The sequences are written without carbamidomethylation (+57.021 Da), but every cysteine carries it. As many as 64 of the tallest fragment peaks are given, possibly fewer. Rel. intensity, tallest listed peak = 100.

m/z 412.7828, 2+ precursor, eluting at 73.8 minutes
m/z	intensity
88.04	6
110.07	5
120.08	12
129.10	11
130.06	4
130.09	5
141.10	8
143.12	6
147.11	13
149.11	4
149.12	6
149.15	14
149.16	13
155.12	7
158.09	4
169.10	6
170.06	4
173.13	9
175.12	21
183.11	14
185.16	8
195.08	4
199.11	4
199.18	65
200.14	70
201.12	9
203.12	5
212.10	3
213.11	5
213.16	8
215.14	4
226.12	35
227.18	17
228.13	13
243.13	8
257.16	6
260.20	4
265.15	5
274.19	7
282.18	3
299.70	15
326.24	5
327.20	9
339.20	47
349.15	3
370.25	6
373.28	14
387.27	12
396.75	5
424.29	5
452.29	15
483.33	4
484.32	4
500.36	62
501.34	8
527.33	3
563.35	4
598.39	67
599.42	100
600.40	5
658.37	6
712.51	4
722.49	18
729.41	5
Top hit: LLPQLLK (0.95)
Modifications: none; Chemical formula: C40H73N9O9; Theoretical neutral mass: 823.5531 Da; Explained intensity: 33%; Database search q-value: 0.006; Protein match: Arylsulfatase B (ARSB, P15848); Residues: 128-134; Residues the ladder does not order: none
Fragment annotation: y1 (147.11), y2 (260.20), y3 (373.28), y4 (501.34), y5 (598.39), y5++ (299.70), b2 (227.18), b4 (452.29), y1-H2O (129.10), y1-NH3 (130.09), y4-H2O (483.33), y4-NH3 (484.32), a2 (199.18), a4 (424.29), internal-LPQ (339.20)

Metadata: The sample was taken from Homo sapiens. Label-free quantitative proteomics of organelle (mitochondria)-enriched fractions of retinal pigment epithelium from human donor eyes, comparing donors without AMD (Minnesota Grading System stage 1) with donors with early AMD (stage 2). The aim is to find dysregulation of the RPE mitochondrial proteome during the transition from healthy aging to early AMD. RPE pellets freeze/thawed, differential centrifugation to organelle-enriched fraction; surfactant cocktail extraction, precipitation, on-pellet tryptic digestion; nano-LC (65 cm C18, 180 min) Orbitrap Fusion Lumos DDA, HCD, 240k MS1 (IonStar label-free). Experimental condition: material: retinal pigment epithelium, organelle-enriched fraction; clinical group: no AMD (Minnesota Grading System stage 1). For digestion, trypsin was used. MS instrument: Orbitrap Fusion Lumos.